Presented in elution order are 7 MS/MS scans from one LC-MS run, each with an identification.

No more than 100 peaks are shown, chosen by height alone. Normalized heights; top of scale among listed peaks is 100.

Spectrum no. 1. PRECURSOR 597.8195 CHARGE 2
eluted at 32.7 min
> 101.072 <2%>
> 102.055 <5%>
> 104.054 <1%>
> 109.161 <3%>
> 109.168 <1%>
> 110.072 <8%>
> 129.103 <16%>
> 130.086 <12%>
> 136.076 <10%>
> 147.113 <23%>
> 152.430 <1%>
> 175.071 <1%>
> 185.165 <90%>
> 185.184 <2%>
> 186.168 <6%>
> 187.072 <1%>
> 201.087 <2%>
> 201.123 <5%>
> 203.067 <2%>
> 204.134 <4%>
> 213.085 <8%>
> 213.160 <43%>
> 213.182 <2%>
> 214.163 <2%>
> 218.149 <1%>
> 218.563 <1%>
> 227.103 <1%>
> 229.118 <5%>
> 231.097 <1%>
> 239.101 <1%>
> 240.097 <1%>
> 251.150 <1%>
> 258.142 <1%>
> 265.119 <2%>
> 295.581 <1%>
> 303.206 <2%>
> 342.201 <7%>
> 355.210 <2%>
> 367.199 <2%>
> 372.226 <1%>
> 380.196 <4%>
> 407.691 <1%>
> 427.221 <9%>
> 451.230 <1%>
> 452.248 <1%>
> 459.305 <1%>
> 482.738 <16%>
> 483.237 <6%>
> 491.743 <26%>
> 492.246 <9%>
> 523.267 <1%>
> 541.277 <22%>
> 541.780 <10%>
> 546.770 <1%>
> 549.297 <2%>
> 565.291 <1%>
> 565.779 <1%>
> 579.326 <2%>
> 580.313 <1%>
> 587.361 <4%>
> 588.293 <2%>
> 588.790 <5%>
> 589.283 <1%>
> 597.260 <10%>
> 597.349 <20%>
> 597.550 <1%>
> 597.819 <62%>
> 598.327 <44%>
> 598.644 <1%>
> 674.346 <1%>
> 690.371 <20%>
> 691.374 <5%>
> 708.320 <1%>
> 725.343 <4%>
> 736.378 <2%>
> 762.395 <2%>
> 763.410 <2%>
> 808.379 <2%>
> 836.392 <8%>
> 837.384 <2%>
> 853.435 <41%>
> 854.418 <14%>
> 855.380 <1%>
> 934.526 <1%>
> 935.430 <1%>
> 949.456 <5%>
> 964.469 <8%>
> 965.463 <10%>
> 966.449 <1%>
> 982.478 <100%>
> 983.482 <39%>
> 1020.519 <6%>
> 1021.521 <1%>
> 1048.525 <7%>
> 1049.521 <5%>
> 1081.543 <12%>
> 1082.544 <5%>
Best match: LVEYCQRGVK
Posterior probability: 99%
Modifications: none
Chemical formula: C52H87N15O15S
Monoisotopic mass: 1193.6227 Da
Share of listed intensity explained: 75%
Neutral mass: 1193.624 Da
Order not shown by the fragments: none
Fragment ions: 147.113 y1 +K | 303.206 y3 +GV | 459.305 y4 +R | 587.361 y5 +Q | 690.371 y6 +C | 853.435 y7 +Y | 427.221 y7++ | 982.478 y8 +E | 491.743 y8++ | 1081.543 y9 +V | 541.277 y9++ | 213.160 b2 +LV | 342.201 b3 +E | 949.456 b8 | 1048.525 b9 +V | 129.103 y1-H2O | 130.086 y1-NH3 | 964.469 y8-H2O | 482.738 y8-H2O++ | 185.165 a2 | 597.819 parent++ | 201.123 int(VE-CO) | 229.118 int(VE) | 101.072 immonium Q | 102.055 immonium E | 136.076 immonium Y | 186.168 a2 isotope | 214.163 b2 isotope | 483.237 y8-H2O++ isotope | 492.246 y8++ isotope | 541.780 y9++ isotope | 691.374 y6 isotope | 983.482 y8 isotope | 1049.521 b9 isotope | 1082.544 y9 isotope

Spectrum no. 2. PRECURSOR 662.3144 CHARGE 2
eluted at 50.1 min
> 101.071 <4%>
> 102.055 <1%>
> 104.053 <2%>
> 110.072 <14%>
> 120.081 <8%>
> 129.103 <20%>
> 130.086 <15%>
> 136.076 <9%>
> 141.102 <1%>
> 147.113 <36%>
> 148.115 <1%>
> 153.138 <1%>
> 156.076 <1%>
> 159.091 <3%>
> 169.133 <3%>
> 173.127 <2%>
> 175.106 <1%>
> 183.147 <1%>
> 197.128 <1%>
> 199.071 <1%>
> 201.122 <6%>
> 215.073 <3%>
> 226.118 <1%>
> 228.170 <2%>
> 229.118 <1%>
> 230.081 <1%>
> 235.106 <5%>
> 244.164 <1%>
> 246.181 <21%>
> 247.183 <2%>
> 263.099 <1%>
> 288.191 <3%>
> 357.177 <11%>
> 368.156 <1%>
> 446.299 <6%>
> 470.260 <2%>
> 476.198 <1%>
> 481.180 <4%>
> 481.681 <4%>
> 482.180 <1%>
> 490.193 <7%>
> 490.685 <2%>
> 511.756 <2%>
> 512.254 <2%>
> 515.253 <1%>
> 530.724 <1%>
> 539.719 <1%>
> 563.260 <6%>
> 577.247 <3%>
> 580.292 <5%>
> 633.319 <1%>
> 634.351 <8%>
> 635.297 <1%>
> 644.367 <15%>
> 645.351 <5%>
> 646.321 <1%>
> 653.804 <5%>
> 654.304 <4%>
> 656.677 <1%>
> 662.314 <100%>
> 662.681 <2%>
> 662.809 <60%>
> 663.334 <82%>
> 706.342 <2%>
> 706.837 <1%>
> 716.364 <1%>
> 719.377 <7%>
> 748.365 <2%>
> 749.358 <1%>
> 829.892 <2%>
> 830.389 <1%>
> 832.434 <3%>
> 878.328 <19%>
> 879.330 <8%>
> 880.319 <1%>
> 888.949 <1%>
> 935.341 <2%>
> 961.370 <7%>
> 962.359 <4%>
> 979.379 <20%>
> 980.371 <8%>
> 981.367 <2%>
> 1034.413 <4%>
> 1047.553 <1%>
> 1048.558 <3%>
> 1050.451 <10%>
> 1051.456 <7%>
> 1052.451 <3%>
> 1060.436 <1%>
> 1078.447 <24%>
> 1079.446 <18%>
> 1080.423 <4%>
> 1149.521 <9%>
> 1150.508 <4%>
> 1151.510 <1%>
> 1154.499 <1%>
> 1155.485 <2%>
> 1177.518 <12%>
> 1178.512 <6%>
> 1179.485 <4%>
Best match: WDRCMADTVVK
Posterior probability: 95%
Modifications: none
Chemical formula: C56H90N16O17S2
Monoisotopic mass: 1322.6111 Da
Share of listed intensity explained: 54%
Neutral mass: 1322.614 Da
Order not shown by the fragments: W1-D2, R3-D7
Fragment ions: 147.113 y1 +K | 246.181 y2 +V | 446.299 y4 +TV | 511.756 y9++ | 878.328 b7 | 979.379 b8 +T | 490.193 b8++ | 1078.447 b9 +V | 539.719 b9++ | 1177.518 b10 +V | 129.103 y1-H2O | 130.086 y1-NH3 | 228.170 y2-H2O | 961.370 b8-H2O | 962.359 b8-NH3 | 481.180 b8-H2O++ | 1060.436 b9-H2O | 530.724 b9-H2O++ | 1050.451 a9 | 1149.521 a10 | 653.804 parent-NH3++ | 662.314 parent++ | 173.127 int(TV-CO) | 201.122 int(TV) | 104.053 immonium M | 159.091 immonium W | 148.115 y1 isotope | 247.183 y2 isotope | 481.681 b8-H2O++ isotope | 482.180 b8-H2O++ 2nd isotope | 512.254 y9++ isotope | 654.304 parent-NH3++ isotope | 879.330 b7 isotope | 1051.456 a9 isotope | 1052.451 a9 2nd isotope | 1079.446 b9 isotope | 1178.512 b10 isotope

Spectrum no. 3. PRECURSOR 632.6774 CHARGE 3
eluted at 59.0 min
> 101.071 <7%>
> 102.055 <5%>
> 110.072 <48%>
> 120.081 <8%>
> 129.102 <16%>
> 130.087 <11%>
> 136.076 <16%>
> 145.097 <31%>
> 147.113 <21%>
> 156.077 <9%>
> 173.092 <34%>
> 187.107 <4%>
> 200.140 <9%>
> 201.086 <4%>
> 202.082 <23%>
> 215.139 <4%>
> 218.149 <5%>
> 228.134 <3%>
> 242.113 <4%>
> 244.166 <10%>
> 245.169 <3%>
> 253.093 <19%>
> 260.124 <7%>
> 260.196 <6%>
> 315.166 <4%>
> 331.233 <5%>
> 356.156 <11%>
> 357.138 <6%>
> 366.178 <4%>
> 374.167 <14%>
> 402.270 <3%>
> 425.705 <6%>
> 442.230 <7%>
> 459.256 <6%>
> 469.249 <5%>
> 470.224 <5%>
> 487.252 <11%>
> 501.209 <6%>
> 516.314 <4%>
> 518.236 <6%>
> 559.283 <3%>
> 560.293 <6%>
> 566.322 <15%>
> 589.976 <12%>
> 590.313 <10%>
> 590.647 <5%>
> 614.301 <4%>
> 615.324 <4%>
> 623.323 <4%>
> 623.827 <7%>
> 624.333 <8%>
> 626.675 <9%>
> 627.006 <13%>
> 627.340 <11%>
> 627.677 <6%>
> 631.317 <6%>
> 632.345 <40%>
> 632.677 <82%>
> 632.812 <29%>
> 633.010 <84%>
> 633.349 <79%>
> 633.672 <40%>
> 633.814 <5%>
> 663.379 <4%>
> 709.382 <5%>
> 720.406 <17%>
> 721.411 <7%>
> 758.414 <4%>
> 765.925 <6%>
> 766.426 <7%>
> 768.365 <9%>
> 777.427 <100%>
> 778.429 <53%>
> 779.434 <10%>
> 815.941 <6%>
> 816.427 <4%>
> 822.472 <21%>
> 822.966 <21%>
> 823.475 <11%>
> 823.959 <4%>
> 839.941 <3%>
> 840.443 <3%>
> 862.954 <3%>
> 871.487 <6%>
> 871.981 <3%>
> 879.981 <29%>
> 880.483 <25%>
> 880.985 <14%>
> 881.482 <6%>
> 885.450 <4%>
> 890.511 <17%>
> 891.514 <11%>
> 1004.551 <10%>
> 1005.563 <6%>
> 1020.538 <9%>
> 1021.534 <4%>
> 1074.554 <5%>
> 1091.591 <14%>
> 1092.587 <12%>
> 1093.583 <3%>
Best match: HDLLLARTIGDRMGEAK
Posterior probability: 99%
Modifications: none
Chemical formula: C80H138N26O25S
Monoisotopic mass: 1895.0047 Da
Share of listed intensity explained: 42%
Neutral mass: 1895.010 Da
Order not shown by the fragments: L5-A6, R7-E15
Fragment ions: 147.113 y1 +K | 218.149 y2 +A | 709.382 y13++ | 765.925 y14++ +L | 822.472 y15++ +L | 879.981 y16++ +D | 253.093 b2 +HD | 366.178 b3 +L | 663.379 b6 +LLA | 839.941 b15++ | 129.102 y1-H2O | 130.087 y1-NH3 | 200.140 y2-H2O | 626.675 parent-H2O+++ | 627.006 parent-NH3+++ | 632.677 parent+++ | 102.055 immonium E | 110.072 immonium H | 627.340 parent-NH3+++ isotope | 627.677 parent-NH3+++ 2nd isotope | 633.010 parent+++ isotope | 633.349 parent+++ 2nd isotope | 766.426 y14++ isotope | 822.966 y15++ isotope | 823.475 y15++ 2nd isotope | 840.443 b15++ isotope | 880.483 y16++ isotope | 880.985 y16++ 2nd isotope | 881.482 y16++ 3rd isotope

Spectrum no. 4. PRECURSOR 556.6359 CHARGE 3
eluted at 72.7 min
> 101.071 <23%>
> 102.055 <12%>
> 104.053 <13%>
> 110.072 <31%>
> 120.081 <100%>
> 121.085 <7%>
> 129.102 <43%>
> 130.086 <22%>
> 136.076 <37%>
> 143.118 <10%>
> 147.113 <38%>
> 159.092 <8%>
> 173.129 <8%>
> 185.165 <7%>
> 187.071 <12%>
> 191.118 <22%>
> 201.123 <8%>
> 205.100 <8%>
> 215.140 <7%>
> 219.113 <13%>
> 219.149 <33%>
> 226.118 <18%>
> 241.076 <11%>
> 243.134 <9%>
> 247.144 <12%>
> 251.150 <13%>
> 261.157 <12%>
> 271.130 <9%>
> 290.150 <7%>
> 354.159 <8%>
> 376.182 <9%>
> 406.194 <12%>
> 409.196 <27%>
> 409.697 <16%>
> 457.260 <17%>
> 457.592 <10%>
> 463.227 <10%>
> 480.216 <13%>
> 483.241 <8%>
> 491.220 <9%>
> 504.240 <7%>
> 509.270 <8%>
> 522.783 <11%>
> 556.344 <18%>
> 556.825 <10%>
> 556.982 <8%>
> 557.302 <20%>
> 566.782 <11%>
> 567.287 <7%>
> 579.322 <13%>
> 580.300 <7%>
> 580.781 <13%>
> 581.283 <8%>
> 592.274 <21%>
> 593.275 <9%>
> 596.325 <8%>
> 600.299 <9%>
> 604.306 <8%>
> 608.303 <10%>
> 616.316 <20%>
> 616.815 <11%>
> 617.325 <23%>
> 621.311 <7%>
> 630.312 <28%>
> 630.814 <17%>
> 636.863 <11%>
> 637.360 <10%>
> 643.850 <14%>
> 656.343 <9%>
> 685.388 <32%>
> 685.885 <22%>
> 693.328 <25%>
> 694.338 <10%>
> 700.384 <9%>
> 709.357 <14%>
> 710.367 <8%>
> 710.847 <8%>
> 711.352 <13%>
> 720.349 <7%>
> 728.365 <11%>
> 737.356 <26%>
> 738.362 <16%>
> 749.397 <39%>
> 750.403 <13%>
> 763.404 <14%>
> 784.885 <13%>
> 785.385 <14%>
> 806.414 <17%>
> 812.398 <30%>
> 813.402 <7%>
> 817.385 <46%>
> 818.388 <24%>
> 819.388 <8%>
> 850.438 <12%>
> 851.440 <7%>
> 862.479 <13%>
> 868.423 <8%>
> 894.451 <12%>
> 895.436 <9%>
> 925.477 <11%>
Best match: HENVVNLIEICRTK
Posterior probability: 98%
Modifications: none
Chemical formula: C71H122N22O22S
Monoisotopic mass: 1666.8825 Da
Share of listed intensity explained: 18%
Neutral mass: 1666.886 Da
Order not shown by the fragments: H1-V4, E9-T13
Fragment ions: 147.113 y1 +K | 749.397 y6 | 862.479 y7 +I | 480.216 b4 | 290.150 b5++ +V | 693.328 b6 +N | 806.414 b7 +L | 129.102 y1-H2O | 130.086 y1-NH3 | 102.055 immonium E | 110.072 immonium H | 694.338 b6 isotope | 750.403 y6 isotope
Probably co-isolated: TMLHLTDIQLQDNK (3+), giving 261.157 y2 | 376.182 y3 | 483.241 b4 | 504.240 y4 | 596.325 b5 | 617.325 y5 | 812.398 b7 | 925.477 b8

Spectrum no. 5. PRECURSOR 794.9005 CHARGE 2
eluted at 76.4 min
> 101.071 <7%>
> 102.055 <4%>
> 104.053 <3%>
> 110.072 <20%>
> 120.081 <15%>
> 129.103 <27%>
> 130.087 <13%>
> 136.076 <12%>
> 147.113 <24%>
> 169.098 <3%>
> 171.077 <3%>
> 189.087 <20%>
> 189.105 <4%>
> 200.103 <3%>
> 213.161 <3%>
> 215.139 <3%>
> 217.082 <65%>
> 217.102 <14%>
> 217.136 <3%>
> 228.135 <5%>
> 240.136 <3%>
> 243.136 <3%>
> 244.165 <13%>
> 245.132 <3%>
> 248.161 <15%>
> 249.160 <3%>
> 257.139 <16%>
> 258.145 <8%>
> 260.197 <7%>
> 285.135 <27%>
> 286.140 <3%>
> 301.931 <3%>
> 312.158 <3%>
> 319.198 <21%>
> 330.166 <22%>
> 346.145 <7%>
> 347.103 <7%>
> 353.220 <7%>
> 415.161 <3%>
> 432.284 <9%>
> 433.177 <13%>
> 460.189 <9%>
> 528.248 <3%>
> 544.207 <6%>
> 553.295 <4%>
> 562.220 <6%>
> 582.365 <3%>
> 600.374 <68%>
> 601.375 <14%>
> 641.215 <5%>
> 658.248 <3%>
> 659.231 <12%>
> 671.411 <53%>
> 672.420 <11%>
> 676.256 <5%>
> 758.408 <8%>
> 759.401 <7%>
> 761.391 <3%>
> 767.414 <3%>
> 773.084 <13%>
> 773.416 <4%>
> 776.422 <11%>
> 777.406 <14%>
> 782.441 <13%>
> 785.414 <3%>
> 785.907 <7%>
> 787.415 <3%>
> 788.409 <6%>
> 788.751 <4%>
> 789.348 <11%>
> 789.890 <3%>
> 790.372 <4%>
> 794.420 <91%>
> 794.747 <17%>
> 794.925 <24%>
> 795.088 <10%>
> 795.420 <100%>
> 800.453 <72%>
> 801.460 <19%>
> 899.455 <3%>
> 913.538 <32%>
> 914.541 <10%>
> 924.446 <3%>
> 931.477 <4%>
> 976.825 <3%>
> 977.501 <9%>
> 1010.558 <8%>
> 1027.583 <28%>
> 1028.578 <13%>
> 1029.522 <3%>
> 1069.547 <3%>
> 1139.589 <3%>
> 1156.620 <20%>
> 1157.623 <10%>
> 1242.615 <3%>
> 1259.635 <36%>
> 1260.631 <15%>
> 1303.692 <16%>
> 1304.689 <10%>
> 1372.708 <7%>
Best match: SELCENLEAPALATK
Posterior probability: 99%
Modifications: none
Chemical formula: C67H113N17O25S
Monoisotopic mass: 1587.7814 Da
Share of listed intensity explained: 59%
Neutral mass: 1587.786 Da
Order not shown by the fragments: S1-E2, P10-A11
Fragment ions: 147.113 y1 +K | 248.161 y2 +T | 319.198 y3 +A | 432.284 y4 +L | 600.374 y6 +PA | 671.411 y7 +A | 800.453 y8 +E | 913.538 y9 +L | 1027.583 y10 +N | 1156.620 y11 +E | 1259.635 y12 +C | 1372.708 y13 +L | 217.082 b2 +SE | 330.166 b3 +L | 433.177 b4 +C | 562.220 b5 +E | 676.256 b6 +N | 789.348 b7 +L | 129.103 y1-H2O | 130.087 y1-NH3 | 582.365 y6-H2O | 782.441 y8-H2O | 1010.558 y10-NH3 | 1139.589 y11-NH3 | 1242.615 y12-NH3 | 312.158 b3-H2O | 415.161 b4-H2O | 544.207 b5-H2O | 658.248 b6-H2O | 659.231 b6-NH3 | 189.087 a2 | 169.098 int(AP) | 189.105 int(LC-CO) | 215.139 int(EL-CO) | 217.102 int(LC) | 228.135 int(NL) | 240.136 int(APA) | 243.136 int(EL) | 346.145 int(ELC) | 347.103 int(CEN) | 353.220 int(APAL) | 460.189 int(LCEN) | 102.055 immonium E | 601.375 y6 isotope | 672.420 y7 isotope | 801.460 y8 isotope | 914.541 y9 isotope | 1028.578 y10 isotope | 1157.623 y11 isotope | 1260.631 y12 isotope

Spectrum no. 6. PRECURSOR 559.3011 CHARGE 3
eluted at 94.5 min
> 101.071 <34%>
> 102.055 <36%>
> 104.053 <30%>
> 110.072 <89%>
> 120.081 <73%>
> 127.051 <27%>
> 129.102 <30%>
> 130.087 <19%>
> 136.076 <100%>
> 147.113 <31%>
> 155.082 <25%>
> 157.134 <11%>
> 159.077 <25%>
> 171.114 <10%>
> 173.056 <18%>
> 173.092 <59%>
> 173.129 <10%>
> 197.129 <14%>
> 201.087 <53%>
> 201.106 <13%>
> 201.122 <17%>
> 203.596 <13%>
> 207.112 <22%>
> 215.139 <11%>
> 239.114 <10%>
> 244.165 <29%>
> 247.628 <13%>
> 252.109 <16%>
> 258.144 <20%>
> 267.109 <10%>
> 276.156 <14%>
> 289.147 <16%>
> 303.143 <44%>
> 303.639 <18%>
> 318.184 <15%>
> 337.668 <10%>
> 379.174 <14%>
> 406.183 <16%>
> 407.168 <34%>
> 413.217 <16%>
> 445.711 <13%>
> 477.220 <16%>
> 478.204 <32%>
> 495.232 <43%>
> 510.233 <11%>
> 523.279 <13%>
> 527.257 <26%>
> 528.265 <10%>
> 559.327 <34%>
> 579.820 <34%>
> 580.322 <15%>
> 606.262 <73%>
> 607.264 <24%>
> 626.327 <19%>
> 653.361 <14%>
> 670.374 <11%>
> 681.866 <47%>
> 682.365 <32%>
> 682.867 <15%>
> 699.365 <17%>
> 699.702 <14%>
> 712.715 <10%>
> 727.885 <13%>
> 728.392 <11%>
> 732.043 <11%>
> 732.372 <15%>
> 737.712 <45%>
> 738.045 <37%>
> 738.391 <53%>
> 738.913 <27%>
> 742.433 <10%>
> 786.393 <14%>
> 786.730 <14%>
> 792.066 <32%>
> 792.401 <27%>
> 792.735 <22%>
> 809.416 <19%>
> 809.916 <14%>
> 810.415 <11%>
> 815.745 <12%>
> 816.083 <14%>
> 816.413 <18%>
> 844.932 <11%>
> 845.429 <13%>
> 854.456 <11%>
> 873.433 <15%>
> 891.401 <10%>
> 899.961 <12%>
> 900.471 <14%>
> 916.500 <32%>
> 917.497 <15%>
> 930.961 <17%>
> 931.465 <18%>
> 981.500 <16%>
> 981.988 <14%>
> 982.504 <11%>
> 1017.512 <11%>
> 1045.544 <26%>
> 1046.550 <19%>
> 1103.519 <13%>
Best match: AELGFLESCLRVNPK
Posterior probability: 99%
Modifications: none
Chemical formula: C74H122N20O22S
Monoisotopic mass: 1674.8763 Da
Share of listed intensity explained: 27%
Neutral mass: 1674.881 Da
Order not shown by the fragments: A1-E2, S8-N13
Fragment ions: 147.113 y1 +K | 244.165 y2 +P | 916.500 y8 | 1045.544 y9 +E | 523.279 y9++ | 579.820 y10++ +L | 653.361 y11++ +F | 681.866 y12++ +G | 201.087 b2 +AE | 129.102 y1-H2O | 130.087 y1-NH3 | 173.092 a2 | 318.184 int(LGF) | 102.055 immonium E | 120.081 immonium F | 580.322 y10++ isotope | 682.365 y12++ isotope | 682.867 y12++ 2nd isotope | 917.497 y8 isotope | 1046.550 y9 isotope

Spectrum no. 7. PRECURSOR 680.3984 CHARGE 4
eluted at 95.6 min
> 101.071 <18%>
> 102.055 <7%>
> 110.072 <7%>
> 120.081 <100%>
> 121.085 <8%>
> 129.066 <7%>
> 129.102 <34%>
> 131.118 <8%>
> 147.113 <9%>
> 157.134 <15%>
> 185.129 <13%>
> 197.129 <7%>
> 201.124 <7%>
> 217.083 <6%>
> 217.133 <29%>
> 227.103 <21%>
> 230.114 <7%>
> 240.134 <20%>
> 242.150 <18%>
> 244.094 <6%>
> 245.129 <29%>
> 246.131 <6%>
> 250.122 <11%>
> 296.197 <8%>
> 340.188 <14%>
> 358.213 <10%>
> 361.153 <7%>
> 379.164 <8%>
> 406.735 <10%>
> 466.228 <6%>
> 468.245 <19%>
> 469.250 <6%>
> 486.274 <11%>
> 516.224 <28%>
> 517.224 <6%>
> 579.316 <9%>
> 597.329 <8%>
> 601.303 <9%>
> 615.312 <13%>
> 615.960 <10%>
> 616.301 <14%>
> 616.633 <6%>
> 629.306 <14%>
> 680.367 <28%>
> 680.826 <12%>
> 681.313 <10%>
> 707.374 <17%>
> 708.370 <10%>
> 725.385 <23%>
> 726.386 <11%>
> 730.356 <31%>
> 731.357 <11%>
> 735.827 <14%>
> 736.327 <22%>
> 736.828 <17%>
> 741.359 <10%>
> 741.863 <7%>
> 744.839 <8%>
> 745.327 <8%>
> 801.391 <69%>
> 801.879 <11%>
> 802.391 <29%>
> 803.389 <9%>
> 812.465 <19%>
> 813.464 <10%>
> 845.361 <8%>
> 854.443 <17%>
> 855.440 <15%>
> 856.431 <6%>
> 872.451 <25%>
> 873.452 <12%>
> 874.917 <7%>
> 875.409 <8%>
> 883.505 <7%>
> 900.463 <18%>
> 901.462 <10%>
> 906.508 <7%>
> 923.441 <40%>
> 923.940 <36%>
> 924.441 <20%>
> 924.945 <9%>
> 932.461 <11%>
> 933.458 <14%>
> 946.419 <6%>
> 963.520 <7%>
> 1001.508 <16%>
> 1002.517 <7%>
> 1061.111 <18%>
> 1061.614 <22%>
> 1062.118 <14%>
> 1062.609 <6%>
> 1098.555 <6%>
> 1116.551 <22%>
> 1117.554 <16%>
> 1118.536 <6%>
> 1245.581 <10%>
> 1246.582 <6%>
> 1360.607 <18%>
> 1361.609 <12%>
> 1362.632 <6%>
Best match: ALATQLPVIPRSQVTFLAPVTRPDK
Posterior probability: 90%
Modifications: none
Chemical formula: C124H208N34O34
Monoisotopic mass: 2717.5592 Da
Share of listed intensity explained: 23%
Neutral mass: 2717.564 Da
Order not shown by the fragments: A1-L2, A3-L6, P7-I9, P10-L17, V20-D24
Fragment ions: 147.113 y1 +K | 358.213 y6++ | 812.465 y7 +P | 406.735 y7++ | 883.505 y8 +A | 906.508 y16++ | 1061.111 y19++ +PVI | 185.129 b2 +AL | 129.102 y1-H2O | 468.245 b5-NH3 | 157.134 a2 | 101.071 immonium Q | 120.081 immonium F | 121.085 immonium F isotope | 469.250 b5-NH3 isotope | 813.464 y7 isotope | 1061.614 y19++ isotope | 1062.118 y19++ 2nd isotope

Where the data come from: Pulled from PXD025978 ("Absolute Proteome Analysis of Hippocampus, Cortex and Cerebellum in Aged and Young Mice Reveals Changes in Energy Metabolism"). Organism: Mus musculus. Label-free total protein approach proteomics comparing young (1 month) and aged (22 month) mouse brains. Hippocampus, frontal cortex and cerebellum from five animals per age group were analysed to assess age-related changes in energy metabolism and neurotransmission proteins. The sample: strain: C57BL/10J; extract: SDS lysate, MED FASP LysC and trypsin digest. Proteins were digested with trypsin. Mass spectrometer Q Exactive HF, fragmentation HCD.